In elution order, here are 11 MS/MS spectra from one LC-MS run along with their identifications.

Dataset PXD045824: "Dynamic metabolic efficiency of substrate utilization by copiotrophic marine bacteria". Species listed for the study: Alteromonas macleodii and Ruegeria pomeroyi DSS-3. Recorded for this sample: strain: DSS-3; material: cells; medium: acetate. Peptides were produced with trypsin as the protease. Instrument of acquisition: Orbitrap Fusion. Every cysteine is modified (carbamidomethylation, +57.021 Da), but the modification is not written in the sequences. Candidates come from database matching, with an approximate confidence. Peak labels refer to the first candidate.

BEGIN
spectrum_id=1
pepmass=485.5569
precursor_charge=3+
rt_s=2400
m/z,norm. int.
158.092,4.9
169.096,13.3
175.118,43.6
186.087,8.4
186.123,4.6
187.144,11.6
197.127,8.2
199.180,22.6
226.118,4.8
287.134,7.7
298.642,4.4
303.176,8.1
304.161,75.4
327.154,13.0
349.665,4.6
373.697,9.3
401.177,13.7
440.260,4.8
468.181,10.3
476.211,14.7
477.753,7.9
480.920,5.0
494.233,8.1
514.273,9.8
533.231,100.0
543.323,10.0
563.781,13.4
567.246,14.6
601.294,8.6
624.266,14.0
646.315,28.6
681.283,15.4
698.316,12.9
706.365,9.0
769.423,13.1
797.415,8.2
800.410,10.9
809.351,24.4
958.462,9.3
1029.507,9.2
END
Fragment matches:
- y1 +R, 175.12
- y2 +E, 304.16
- y4 +GD, 476.21
- y5 +G, 533.23
- y6 +L, 646.32
- b5, 468.18
- b6 +V, 567.25
- b7 +G, 624.27
- b8 +G, 681.28
- b9 +Q, 809.35
- y1-NH3, 158.09
- y2-NH3, 287.13
- y3-H2O, 401.18
- int. GQ, 186.09
Best hit: GTHGDVGGQLGGDER
Estimated confidence: 99%
Chemical formula: C57H91N21O24 | Error: -3.9 ppm | Source protein: T6SS Phospholipase effector Tle1-like catalytic domain-containing protein (SPO3018, Q5LP34)

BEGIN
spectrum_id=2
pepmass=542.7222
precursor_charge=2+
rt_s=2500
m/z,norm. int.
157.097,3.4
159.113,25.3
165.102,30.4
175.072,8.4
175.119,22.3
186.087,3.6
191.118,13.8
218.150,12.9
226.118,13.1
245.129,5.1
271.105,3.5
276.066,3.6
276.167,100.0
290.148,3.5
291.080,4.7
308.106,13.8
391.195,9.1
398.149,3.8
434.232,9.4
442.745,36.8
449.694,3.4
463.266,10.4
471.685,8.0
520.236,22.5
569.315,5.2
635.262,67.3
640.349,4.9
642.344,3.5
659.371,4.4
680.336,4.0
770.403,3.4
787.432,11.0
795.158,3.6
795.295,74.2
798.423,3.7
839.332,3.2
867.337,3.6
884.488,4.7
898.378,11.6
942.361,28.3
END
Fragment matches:
- y1 +R, 175.12
- y2 +T, 276.17
- y3 +D, 391.20
- y4 +E, 520.24
- y5 +D, 635.26
- y6 +C, 795.30
- y6++, 398.15
- y7 +F, 942.36
- y7++, 471.69
- b3 +AAF, 290.15
- int. CD, 276.07
- int. FC, 308.11
Best hit: AAFCDEDTR
Estimated confidence: 99%
Chemical formula: C43H65N13O18S | Error: +0.7 ppm | Source protein: Adenosine deaminase (add, Q5LPC1)

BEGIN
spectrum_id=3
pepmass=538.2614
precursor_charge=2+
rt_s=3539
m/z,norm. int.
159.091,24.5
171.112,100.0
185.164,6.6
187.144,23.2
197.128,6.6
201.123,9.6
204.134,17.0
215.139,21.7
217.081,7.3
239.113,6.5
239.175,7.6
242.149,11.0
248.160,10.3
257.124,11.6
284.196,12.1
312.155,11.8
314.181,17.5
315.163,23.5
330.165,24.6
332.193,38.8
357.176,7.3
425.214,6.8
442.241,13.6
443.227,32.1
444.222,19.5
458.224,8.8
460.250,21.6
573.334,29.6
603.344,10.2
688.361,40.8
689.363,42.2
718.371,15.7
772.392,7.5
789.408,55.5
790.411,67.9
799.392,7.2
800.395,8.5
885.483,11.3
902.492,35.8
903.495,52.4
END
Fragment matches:
- y2 +TK, 248.16
- y6, 603.34
- y7 +D, 718.37
- y8-NH3++, 444.22
- imm W, 159.09
Best hit: GNWDNGALTK
Estimated confidence: 90%
Chemical formula: C46H70N14O16 | Error: -1.1 ppm | Source protein: MORN repeat protein (SPO0425, Q5LWB7)
Probably mixed in: AVLTDIQQGK (2+), giving b2 171.11, y2 204.13, b3 284.20, y3 332.19, y4 460.25, y5 573.33, y6 688.36, y7 789.41, y8 902.49

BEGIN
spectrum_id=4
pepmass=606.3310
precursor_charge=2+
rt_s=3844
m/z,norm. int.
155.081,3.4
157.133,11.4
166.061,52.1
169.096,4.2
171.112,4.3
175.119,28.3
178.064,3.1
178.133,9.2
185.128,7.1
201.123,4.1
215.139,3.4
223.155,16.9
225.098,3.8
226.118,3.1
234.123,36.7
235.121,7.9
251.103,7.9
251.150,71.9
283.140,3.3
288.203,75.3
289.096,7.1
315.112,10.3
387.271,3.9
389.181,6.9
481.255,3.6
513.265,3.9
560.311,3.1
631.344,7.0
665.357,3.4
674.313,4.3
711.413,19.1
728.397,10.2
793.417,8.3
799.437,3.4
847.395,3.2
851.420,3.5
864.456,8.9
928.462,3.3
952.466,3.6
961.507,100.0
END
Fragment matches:
- y1 +R, 175.12
- y2 +I, 288.20
- y7, 793.42
- y8 +A, 864.46
- y9 +P, 961.51
- y9++, 481.26
- b2 +IH, 251.15
- a2, 223.16
- int. PA, 169.10
- int. VA, 171.11
- int. PAG, 226.12
- int. PAGY, 389.18
Best hit: IHPAGYVADIR
Estimated confidence: 99%
Chemical formula: C55H86N16O15 | Error: +1.3 ppm | Source protein: Histone deacetylase family protein (SPO0250, Q5LX39)

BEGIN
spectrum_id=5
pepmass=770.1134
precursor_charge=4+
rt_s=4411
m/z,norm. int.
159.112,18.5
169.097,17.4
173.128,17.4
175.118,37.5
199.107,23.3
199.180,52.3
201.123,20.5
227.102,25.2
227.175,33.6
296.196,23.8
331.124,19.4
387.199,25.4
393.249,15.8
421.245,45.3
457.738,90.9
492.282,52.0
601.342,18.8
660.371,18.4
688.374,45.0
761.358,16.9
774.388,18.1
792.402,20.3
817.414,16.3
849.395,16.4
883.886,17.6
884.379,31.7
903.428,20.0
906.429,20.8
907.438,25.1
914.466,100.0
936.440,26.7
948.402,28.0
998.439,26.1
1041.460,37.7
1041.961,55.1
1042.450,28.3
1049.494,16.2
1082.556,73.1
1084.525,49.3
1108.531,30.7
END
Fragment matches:
- y1 +R, 175.12
- y6, 601.34
- y7 +S, 688.37
- y8 +E, 817.41
- y9 +P, 914.47
- y9++, 457.74
- y11 +PA, 1082.56
- y18++, 907.44
- b8, 792.40
- b10 +EQ, 1049.49
- b19++, 998.44
- b8-H2O, 774.39
- b9-H2O, 903.43
- int. SQD, 331.12
Best hit: EQGVAHVAEQSQDLEDSATPAPESGGNVVR
Estimated confidence: 90%
Chemical formula: C126H201N39O51 | Error: -2.9 ppm | Source protein: Transcriptional regulator, MerR family (SPO2496, Q5LQJ3)

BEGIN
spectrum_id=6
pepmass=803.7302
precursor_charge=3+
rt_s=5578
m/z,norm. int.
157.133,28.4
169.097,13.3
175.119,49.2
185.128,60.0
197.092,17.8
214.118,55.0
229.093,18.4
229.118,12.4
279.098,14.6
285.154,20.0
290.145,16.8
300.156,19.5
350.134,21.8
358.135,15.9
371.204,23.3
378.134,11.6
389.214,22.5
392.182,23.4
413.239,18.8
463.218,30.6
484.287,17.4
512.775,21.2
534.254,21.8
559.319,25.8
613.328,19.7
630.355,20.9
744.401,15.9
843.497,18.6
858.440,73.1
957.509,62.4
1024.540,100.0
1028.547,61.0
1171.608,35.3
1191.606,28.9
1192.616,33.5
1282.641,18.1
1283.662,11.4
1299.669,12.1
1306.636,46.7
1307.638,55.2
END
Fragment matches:
- y3 +SHK, 371.20
- y4 +I, 484.29
- y5 +E, 613.33
- y9, 1024.54
- y9++, 512.78
- y10 +F, 1171.61
- y11 +Q, 1299.67
- b2 +VN, 214.12
- b3 +A, 285.15
- y11-NH3, 1282.64
- b2-NH3, 197.09
- int. TEM(ox), 378.13
Best hit: VNATLTEM(ox)YAQFPNTVEISHK
Estimated confidence: 90%
Chemical formula: C106H165N27O35S | Error: +0.2 ppm | Source protein: Twin-arginine translocation pathway signal sequence domain protein, putative (SPO2077, Q5LRP8)
Probably mixed in: LAIDYAVNNAGIVDR (2+), giving y1 175.12, b2 185.13, y2 290.15, y3 389.21, b4 413.24, y5 559.32, y6 630.36, y7 744.40, y8 858.44, y9 957.51, y10 1028.55, y11 1191.61, y12 1306.64

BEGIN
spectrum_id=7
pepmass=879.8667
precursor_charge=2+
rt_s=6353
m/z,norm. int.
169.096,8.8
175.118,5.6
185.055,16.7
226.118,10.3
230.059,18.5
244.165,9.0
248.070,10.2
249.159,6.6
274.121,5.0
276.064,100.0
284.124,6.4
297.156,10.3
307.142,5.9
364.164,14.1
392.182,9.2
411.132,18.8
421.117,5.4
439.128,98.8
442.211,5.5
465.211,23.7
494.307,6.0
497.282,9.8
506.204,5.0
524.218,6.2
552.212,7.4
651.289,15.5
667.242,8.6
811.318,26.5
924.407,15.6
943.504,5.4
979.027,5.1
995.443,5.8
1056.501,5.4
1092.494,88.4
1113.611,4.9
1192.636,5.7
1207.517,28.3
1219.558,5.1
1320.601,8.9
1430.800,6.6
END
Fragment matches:
- y2 +CK, 307.14
- y3 +G, 364.16
- y4 +T, 465.21
- y5 +W, 651.29
- y6 +C, 811.32
- y7 +L, 924.41
- y8 +A, 995.44
- y9 +P, 1092.49
- y10 +D, 1207.52
- y11 +L, 1320.60
- b2 +CD, 276.06
- b3 +Y, 439.13
- b4 +L, 552.21
- b5 +D, 667.24
- b3-H2O, 421.12
- a2, 248.07
- a3, 411.13
- a4, 524.22
- int. PA, 169.10
- int. LC, 274.12
- int. DPA, 284.12
- int. DYL, 392.18
- int. PALC, 442.21
Best hit: CDYLDPALCWTGCK
Estimated confidence: 99%
Chemical formula: C75H111N19O24S3 | Error: -1.3 ppm | Source protein: Aldehyde dehydrogenase, putative (SPO2608, Q5LQ87)

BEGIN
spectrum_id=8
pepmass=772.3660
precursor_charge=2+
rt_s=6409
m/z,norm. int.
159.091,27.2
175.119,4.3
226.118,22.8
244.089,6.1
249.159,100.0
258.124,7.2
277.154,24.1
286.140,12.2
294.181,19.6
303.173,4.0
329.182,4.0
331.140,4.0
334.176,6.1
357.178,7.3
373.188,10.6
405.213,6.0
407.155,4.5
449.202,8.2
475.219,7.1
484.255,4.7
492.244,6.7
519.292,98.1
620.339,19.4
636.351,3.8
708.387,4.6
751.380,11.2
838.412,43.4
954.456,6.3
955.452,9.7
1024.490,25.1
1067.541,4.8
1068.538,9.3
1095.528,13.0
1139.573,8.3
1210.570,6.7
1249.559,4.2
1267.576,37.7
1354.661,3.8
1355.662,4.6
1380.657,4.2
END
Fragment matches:
- y2 +FK, 294.18
- y4 +PQ, 519.29
- y5 +T, 620.34
- y6 +M, 751.38
- y7 +S, 838.41
- y8 +W, 1024.49
- y9 +A, 1095.53
- y11 +GD, 1267.58
- y12 +L, 1380.66
- b2 +YL, 277.15
- b3 +G, 334.18
- b4 +D, 449.20
- y3-NH3, 405.21
- y11-H2O, 1249.56
- a2, 249.16
- int. PQ, 226.12
- int. AW, 258.12
- int. LGD, 286.14
- int. LGDA, 357.18
- int. PQF, 373.19
- imm W, 159.09
Best hit: YLGDAWSMTPQFK
Estimated confidence: 99%
Chemical formula: C72H102N16O20S | Error: -0.2 ppm | Source protein: Glutamate dehydrogenase (SPO1743, Q5LSM4)

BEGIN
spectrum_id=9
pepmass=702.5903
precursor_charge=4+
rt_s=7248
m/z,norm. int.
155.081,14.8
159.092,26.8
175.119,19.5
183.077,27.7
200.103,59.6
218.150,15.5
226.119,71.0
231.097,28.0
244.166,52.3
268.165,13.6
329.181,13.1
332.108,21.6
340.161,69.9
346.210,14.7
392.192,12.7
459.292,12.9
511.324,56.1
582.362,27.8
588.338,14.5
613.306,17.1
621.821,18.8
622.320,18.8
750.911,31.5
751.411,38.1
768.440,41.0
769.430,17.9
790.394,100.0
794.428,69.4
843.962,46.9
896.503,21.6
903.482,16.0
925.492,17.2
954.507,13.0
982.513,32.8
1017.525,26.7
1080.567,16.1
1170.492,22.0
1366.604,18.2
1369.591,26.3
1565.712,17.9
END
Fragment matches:
- y2 +AK, 218.15
- y3 +Q, 346.21
- y4 +I, 459.29
- y5 +E, 588.34
- y7 +SD, 790.39
- y8 +I, 903.48
- y9 +N, 1017.53
- y11++ +PQ, 621.82
- b2 +AQ, 200.10
- b11, 1369.59
- b13 +PV, 1565.71
- y3-NH3, 329.18
- y11-NH3++, 613.31
- b2-NH3, 183.08
- int. SDE, 332.11
- int. PQN, 340.16
- y11++ isotope, 622.32
Best hit: AQFTMLFDHYDPVPQNISDEIQAK
Estimated confidence: 90%
Chemical formula: C126H187N31O40S | Error: +1.7 ppm | Source protein: Elongation factor G (fusA, Q5LMR4)

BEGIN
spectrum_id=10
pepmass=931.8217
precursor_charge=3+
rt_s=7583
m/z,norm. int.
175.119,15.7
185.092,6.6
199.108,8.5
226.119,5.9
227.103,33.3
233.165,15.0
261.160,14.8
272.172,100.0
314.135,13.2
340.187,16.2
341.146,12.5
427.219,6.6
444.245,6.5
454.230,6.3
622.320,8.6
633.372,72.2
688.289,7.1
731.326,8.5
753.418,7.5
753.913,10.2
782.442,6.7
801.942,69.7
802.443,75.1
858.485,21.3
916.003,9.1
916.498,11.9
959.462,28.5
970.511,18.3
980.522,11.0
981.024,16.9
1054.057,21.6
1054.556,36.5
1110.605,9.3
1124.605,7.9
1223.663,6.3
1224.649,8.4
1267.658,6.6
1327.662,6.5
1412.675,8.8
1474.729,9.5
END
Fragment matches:
- y1 +R, 175.12
- y5, 633.37
- y14++, 753.42
- y15++ +P, 801.94
- y16++ +L, 858.49
- y17++ +D, 916.00
- y18++ +E, 980.52
- y19++ +F, 1054.06
- y20++ +I, 1110.61
- y22++ +PE, 1223.66
- b2 +FL, 261.16
- a2, 233.17
- int. SPE, 314.14
- int. PEI, 340.19
- int. LSPE, 427.22
- int. PEIFED, 731.33
- y14++ isotope, 753.91
- y15++ isotope, 802.44
- y17++ isotope, 916.50
- y18++ isotope, 981.02
- y19++ isotope, 1054.56
Best hit: FLSPEIFEDLPPPAAPARPDPLTFR
Estimated confidence: 90%
Chemical formula: C132H197N31O36 | Error: -3.7 ppm | Source protein: Antifreeze glycopeptide polyprotein (SPO1633, Q5LSY1)

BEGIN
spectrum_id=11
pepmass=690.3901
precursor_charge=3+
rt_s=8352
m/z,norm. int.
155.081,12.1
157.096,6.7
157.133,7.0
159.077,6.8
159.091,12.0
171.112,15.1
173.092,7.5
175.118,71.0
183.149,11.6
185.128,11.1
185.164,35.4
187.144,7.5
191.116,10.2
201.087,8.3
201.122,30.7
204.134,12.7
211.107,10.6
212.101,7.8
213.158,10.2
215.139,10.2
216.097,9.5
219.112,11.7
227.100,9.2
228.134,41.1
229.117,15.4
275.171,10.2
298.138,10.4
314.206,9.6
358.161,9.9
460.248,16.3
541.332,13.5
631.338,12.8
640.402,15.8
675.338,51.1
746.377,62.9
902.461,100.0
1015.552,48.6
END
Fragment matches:
- y1 +R, 175.12
- y4 +GID, 460.25
- y6 +SQ, 675.34
- y7 +A, 746.38
- y9 +GV, 902.46
- y10 +L, 1015.55
- b2 +VQ, 228.13
- b5 +SLL, 541.33
- b6 +V, 640.40
- b2-NH3, 211.11
- b3-NH3, 298.14
- int. GV, 157.10
- int. AS, 159.08
- int. LG, 171.11
- int. LV-CO, 185.16
- int. SL, 201.12
- int. LV, 213.16
- int. QS, 216.10
- int. ID, 229.12
- int. SLL, 314.21
Best hit: VQSLLVIDSVLGVASQGIDR
Estimated confidence: 90%
Chemical formula: C90H157N25O30 | Error: -2.1 ppm | Source protein: DUF2948 domain-containing protein (SPOA0138, Q5LL89)